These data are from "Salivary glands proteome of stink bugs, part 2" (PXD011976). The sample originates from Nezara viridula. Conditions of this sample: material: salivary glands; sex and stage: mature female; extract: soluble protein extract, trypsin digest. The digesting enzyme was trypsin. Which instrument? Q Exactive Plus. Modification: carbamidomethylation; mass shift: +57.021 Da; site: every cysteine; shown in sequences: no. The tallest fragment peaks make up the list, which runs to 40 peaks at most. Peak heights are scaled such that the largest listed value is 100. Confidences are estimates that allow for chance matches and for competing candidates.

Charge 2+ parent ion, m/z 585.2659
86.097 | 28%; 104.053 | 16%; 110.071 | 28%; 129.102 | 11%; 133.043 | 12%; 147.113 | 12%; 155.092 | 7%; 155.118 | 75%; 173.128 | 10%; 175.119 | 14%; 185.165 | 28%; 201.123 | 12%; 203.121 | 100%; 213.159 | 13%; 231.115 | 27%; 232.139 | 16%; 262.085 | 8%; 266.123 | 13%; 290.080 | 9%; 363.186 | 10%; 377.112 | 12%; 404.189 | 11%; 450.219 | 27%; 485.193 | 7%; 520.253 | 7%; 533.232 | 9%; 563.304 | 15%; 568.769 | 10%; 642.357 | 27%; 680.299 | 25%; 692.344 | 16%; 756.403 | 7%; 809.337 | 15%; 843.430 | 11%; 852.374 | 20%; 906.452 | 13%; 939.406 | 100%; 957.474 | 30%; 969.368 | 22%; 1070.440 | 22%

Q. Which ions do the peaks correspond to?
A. {"147.113": "y(1) +K", "363.186": "y(3) +TD", "450.219": "y(4) +S", "563.304": "y(5) +I", "692.344": "y(6) +E", "852.374": "y(7) +C", "939.406": "y(8) +S", "1070.440": "y(9) +M", "231.115": "b(2) +VM", "129.102": "y(1)-H2O", "203.121": "a(2)", "173.128": "internal IS-CO", "201.123": "internal IS", "262.085": "internal CE-CO", "290.080": "internal CE", "377.112": "internal SCE", "86.097": "immonium L/I", "104.053": "immonium M", "133.043": "immonium C(cam)"}

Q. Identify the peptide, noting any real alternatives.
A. VMSCEISTDK
Assignment confidence: probable

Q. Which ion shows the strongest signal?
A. m/z 939.406 is assigned as y(8), that is, the last 8 residues (SCEISTDK), charge 1+.

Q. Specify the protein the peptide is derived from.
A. RRM domain-containing protein (NEZAVI_LOCUS15088, A0A9P0MU83), residues 230 to 239.